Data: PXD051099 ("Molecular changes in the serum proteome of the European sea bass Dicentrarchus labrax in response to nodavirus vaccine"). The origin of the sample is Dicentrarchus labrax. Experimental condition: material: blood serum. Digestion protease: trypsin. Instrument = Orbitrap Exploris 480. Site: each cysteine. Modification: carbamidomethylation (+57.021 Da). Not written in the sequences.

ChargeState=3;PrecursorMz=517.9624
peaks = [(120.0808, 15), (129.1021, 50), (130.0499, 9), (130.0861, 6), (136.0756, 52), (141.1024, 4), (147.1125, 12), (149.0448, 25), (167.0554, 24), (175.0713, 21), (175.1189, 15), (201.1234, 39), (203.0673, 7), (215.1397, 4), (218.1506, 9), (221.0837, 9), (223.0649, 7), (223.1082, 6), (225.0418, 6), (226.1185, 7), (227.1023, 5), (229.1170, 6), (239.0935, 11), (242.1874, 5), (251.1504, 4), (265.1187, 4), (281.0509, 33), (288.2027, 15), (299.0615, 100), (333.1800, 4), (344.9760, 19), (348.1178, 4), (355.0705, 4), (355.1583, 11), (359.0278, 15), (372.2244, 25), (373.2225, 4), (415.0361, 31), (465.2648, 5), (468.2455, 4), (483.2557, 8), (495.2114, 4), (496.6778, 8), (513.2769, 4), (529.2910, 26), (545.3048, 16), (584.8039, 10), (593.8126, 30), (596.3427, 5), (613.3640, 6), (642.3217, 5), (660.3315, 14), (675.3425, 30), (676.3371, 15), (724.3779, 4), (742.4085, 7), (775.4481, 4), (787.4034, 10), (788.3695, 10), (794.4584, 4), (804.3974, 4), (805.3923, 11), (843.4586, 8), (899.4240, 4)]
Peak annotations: 129.1021 is y1-H2O; 372.2244 is y3; 147.1125 is y1; 843.4586 is y7; 483.2557 is y4-NH3; 742.4085 is y6; 130.0861 is y1-NH3; 613.3640 is y5; 596.3427 is b5; 242.1874 is b2
Suggested sequence: LKPEQITQ(+0.98)IQPQK [0.85]
PTMs: deamidation on Q8 | Elemental formula: C69H118N18O22 | Calculated mass: 1550.8668 Da | Mass error: -0.9 ppm | Explained intensity: 15% | Backbone bonds with an ion: 7 of 12 | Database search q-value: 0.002 | Protein match: Integrin beta (LOC127368572, A0A8P4KS23) | Protein positions: 121-133 | Species: Dicentrarchus labrax | Measured neutral mass: 1550.865 Da | Stretches of unproven order: L1-K2, P3-Q5, I9-Q10, P11-Q12